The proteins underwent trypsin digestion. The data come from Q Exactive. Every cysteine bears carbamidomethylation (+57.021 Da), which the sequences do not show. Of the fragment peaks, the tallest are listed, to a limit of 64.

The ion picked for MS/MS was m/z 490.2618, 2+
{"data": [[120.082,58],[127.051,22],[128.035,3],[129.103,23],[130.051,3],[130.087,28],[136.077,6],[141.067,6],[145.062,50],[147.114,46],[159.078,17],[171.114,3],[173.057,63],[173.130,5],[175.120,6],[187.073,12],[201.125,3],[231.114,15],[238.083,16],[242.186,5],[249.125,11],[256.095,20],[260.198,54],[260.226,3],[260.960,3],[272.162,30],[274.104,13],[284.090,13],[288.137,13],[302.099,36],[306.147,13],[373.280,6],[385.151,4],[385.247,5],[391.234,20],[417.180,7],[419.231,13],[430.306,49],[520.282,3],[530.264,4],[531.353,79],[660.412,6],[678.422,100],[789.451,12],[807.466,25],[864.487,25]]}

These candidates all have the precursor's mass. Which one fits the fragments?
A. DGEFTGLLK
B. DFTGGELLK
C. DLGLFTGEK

A, that is, DGEFTGLLK.

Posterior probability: 99%
Marked peaks:
120.082  Imm-F
129.103  y1-H2O+
130.087  y1-NH3+
141.067  int. TG-H2O
145.062  a2+
147.114  y1+
159.078  int. TG
171.114  int. GL
173.057  b2+
187.073  int. GE
231.114  int. FT-H2O
242.186  y2-H2O+
249.125  int. FT
260.198  y2+
272.162  int. TGL
274.104  a3+
284.090  b3-H2O+
288.137  int. FTG-H2O
302.099  b3+
306.147  int. FTG
373.280  y3+
385.247  int. TGLL
419.231  int. FTGL
430.306  y4+
531.353  y5+
660.412  y6-H2O+
678.422  y6+
789.451  y7-H2O+
807.466  y7+
864.487  y8+